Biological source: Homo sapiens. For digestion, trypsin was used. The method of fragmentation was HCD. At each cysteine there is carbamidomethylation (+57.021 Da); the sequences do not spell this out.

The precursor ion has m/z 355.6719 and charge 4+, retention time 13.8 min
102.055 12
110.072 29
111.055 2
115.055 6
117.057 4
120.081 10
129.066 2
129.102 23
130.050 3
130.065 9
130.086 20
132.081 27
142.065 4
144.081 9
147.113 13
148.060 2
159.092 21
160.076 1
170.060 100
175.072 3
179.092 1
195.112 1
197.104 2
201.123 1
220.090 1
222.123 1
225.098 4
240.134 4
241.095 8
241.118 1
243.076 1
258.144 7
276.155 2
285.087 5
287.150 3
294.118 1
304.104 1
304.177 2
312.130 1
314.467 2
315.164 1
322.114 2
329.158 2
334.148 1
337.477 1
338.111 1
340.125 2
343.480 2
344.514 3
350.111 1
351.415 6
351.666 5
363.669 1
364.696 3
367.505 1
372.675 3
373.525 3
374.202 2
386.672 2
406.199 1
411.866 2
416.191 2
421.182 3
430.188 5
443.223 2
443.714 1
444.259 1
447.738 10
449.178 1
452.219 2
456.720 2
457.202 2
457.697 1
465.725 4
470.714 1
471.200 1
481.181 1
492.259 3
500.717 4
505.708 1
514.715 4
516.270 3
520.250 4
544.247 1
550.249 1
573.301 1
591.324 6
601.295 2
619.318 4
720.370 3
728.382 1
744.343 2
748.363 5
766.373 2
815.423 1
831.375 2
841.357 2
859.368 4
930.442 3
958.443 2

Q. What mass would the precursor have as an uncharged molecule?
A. In daltons, 1418.658, from (m/z − 1.00728) × 4.

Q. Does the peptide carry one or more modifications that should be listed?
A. No modification to report.

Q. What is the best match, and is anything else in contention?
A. {"WDSHFRESVEK": 0.99}

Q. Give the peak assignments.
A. 102.055: immonium E | 110.072: immonium H | 120.081: immonium F | 129.102: y1-H2O | 130.086: y1-NH3 | 147.113: y1 | 159.092: immonium W | 258.144: y2-H2O | 276.155: y2 | 287.150: y5-H2O++ | 322.114: int. DSH-H2O | 340.125: int. DSH | 344.514: y8+++ | 351.415: p-NH3++++ | 351.666: p-NH3++++ 13C | 373.525: y9+++ | 374.202: y6++ | 411.866: y10+++ | 447.738: y7++ | 471.200: b7-NH3++ | 514.715: b8-NH3++ | 516.270: y8++ | 520.250: int. FRES

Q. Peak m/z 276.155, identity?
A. The peak at m/z 276.155 is assigned to y2, which represents the last 2 residues (EK), charge 1+.